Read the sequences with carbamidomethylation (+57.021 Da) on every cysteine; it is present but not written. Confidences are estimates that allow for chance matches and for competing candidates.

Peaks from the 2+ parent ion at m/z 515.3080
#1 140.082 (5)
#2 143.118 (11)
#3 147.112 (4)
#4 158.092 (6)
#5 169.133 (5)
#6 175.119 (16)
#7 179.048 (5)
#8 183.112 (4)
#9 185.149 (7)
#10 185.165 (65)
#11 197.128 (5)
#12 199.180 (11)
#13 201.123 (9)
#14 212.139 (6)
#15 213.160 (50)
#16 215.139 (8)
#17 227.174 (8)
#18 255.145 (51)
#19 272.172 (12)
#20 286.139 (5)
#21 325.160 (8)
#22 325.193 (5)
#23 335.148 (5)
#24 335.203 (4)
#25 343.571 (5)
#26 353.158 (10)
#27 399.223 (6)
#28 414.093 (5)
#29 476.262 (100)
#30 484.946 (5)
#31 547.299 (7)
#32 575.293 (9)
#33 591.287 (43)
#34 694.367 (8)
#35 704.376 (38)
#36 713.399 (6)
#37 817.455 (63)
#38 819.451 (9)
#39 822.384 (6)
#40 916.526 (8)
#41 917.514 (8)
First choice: IVLLDGFPR
Probability correct: 99%
Mods: none
Formula: C49H80N12O12
Theoretical neutral mass: 1028.6019 Da
Error: -0.4 ppm
Share of listed intensity explained: 74%
Bond coverage: 7 of 8
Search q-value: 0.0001
Source protein: UMP-CMP kinase 1 (MMYC01_205870, A0A175W408)
Protein positions: 117-125
Neutral mass: 1028.601 Da
Residues whose order the peaks leave open: G6-F7
Marked peaks: y1 +R 175.119, y2 +P 272.172, y4 +GF 476.262, y5 +D 591.287, y6 +L 704.376, y7 +L 817.455, y8 +V 916.526, b2 +IV 213.160, y1-NH3 158.092, y2-NH3 255.145, a2 185.165, int. LL-CO 199.180, int. LL 227.174, int. LDG 286.139, int. LLDG 399.223

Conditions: Organism of origin: Madurella mycetomatis. Experimental condition: strain: MM55; material: mycelia; treatment: iron limitation; time: 7 days; medium: iron-deplete yeast nitrogen base with glucose and glutamine, pH 6.5; extract: SDS lysate, FASP tryptic digest. Protease: trypsin. Instrument used: Q Exactive. Fragmentation used: HCD.